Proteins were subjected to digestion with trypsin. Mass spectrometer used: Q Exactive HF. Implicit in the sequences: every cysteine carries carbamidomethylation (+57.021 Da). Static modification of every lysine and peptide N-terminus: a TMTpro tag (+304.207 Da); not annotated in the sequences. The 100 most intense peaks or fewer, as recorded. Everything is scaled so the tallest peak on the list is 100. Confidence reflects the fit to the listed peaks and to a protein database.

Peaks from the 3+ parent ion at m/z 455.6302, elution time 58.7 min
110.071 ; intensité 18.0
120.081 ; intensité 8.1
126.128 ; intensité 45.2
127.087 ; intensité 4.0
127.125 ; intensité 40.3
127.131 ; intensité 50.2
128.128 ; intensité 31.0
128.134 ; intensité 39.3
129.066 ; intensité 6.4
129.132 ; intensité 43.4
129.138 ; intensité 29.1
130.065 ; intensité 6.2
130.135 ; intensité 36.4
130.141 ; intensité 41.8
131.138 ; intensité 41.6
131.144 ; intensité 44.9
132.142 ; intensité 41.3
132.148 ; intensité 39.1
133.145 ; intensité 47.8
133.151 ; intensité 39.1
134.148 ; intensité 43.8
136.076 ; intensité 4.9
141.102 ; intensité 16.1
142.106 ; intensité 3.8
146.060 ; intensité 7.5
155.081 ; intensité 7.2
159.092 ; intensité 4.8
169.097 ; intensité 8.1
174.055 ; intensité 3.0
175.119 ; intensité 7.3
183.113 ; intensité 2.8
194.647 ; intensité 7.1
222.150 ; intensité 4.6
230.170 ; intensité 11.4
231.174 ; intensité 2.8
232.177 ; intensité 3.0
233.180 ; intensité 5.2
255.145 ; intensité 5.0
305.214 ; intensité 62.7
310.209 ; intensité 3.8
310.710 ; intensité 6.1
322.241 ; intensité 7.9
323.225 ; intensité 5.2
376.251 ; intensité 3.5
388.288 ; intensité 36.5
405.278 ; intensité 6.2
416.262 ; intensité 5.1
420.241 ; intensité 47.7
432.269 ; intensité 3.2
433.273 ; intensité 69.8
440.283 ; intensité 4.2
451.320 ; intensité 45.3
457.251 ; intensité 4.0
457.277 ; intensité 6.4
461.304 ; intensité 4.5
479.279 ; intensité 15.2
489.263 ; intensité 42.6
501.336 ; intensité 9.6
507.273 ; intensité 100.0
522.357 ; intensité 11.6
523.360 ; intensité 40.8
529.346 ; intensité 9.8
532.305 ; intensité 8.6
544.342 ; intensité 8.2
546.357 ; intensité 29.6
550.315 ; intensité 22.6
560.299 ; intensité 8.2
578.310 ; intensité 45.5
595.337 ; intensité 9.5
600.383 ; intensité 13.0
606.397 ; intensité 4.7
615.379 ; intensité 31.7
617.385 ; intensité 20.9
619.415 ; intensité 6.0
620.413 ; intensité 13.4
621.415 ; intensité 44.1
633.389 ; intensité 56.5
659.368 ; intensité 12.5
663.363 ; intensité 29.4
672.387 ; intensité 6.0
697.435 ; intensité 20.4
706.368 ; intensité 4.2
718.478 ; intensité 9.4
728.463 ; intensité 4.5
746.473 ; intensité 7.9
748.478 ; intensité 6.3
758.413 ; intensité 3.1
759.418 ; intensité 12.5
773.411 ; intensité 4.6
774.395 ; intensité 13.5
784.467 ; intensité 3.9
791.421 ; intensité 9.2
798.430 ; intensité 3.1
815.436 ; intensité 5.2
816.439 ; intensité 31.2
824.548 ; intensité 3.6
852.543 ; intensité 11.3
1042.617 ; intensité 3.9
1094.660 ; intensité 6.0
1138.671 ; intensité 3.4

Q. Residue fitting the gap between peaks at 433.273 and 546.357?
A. The distance between the peaks is 113.084, which fits the residue mass of leucine or isoleucine (L/I), 113.084.

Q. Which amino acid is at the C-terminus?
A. K (lysine).

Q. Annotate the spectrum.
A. 126.128 tag reporter; 127.125 tag reporter; 127.131 tag reporter; 128.128 tag reporter; 128.134 tag reporter; 129.132 tag reporter; 129.138 tag reporter; 130.135 tag reporter; 130.141 tag reporter; 131.138 tag reporter; 131.144 tag reporter; 132.142 tag reporter; 132.148 tag reporter; 133.145 tag reporter; 133.151 tag reporter; 134.148 tag reporter; 305.214 whole tag; 310.209 y(3) 2+; 405.278 a(1); 433.273 b(1); 451.320 y(1); 522.357 y(2); 546.357 b(2); 615.379 b(3)-H2O; 619.415 y(3); 633.389 b(3); 718.478 a(4); 728.463 b(4)-H2O; 746.473 b(4)

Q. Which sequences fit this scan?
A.
1. QISLPAK (confidence 0.99)